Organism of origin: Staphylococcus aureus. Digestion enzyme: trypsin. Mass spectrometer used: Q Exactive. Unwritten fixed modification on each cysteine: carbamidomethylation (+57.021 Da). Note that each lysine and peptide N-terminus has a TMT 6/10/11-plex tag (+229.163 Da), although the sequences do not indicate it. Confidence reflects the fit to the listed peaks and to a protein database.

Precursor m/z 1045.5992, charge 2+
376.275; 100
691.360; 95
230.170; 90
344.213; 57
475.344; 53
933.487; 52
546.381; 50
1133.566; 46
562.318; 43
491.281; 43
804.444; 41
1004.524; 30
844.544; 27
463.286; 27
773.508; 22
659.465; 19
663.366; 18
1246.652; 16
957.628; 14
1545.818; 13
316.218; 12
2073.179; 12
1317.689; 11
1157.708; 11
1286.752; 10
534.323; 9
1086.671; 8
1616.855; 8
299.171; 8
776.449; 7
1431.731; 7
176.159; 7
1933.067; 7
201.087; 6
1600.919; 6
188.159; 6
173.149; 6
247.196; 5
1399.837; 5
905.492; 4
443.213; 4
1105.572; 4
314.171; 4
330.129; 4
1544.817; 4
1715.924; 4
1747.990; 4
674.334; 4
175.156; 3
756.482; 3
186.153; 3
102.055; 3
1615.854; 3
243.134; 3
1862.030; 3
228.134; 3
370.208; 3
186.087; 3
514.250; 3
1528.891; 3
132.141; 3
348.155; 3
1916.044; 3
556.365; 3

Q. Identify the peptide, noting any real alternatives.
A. NFAEIEAEIANLAVK
P(correct): 99%

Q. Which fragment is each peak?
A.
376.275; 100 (y1)
691.360; 95 (b4)
230.170; 90 (cleaved tag)
344.213; 57 (b1)
475.344; 53 (y2)
933.487; 52 (b6)
546.381; 50 (y3)
1133.566; 46 (b8)
562.318; 43 (b3)
491.281; 43 (b2)
804.444; 41 (b5)
1004.524; 30 (b7)
844.544; 27 (y6)
463.286; 27 (a2)
773.508; 22 (y5)
659.465; 19 (y4)
663.366; 18 (a4)
1246.652; 16 (b9)
957.628; 14 (y7)
1545.818; 13 (unassigned)
316.218; 12 (a1)
2073.179; 12 (unassigned)
1317.689; 11 (b10)
1157.708; 11 (y9)
1286.752; 10 (y10)
534.323; 9 (a3)
1086.671; 8 (y8)
1616.855; 8 (unassigned)
299.171; 8 (internal IAN)
776.449; 7 (a5)
1431.731; 7 (b11)
176.159; 7 (unassigned)
1933.067; 7 (unassigned)
201.087; 6 (internal AE)
1600.919; 6 (unassigned)
188.159; 6 (unassigned)
173.149; 6 (unassigned)
247.196; 5 (unassigned)
1399.837; 5 (y11)
905.492; 4 (a6)
443.213; 4 (internal AEIE)
1105.572; 4 (a8)
314.171; 4 (internal AEI)
330.129; 4 (internal EAE)
1544.817; 4 (b12)
1715.924; 4 (unassigned)
1747.990; 4 (unassigned)
674.334; 4 (b4-NH3)
175.156; 3 (unassigned)
756.482; 3 (y5-NH3)
186.153; 3 (unassigned)
102.055; 3 (imm. E)
1615.854; 3 (b13)
243.134; 3 (internal EI)
1862.030; 3 (unassigned)
228.134; 3 (internal NL)
370.208; 3 (internal ANLA)
186.087; 3 (internal AN)
514.250; 3 (unassigned)
1528.891; 3 (unassigned)
132.141; 3 (unassigned)
348.155; 3 (internal FAE)
1916.044; 3 (unassigned)
556.365; 3 (unassigned)

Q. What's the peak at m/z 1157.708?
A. The m/z 1157.708 peak is y9, meaning the last 9 residues (AEIANLAVK), charge 1+.